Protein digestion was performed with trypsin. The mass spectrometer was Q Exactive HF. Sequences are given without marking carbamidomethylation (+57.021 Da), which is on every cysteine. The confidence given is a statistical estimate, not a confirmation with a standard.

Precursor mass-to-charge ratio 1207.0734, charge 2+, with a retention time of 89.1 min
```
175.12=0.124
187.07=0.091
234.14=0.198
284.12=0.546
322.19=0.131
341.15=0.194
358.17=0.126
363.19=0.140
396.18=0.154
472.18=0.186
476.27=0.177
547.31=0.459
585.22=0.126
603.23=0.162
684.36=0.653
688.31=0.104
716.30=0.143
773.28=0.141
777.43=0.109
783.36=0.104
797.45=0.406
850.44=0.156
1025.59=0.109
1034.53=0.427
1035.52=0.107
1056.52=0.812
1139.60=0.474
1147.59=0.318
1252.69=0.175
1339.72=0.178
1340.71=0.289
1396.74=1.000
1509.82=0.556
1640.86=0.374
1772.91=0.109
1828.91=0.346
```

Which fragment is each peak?
234.14 -> y2 +SK; 363.19 -> y3 +E; 476.27 -> y4 +L; 547.31 -> y5 +A; 684.36 -> y6 +H; 797.45 -> y7 +L; 1139.60 -> y10 +NEV; 1252.69 -> y11 +I; 1339.72 -> y12 +S; 1396.74 -> y13 +G; 1509.82 -> y14 +L; 1640.86 -> y15 +M; 1828.91 -> y17 +GM; 1056.52 -> y20^2 +PGE; 585.22 -> b6; 773.28 -> b8 +GM; 187.07 -> internal GE; 284.12 -> internal GEP; 322.19 -> internal LHA; 472.18 -> internal PGEGM

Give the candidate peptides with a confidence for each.
DGEPGEGMMLGSINEVLHALESK
Confidence: confident, 99%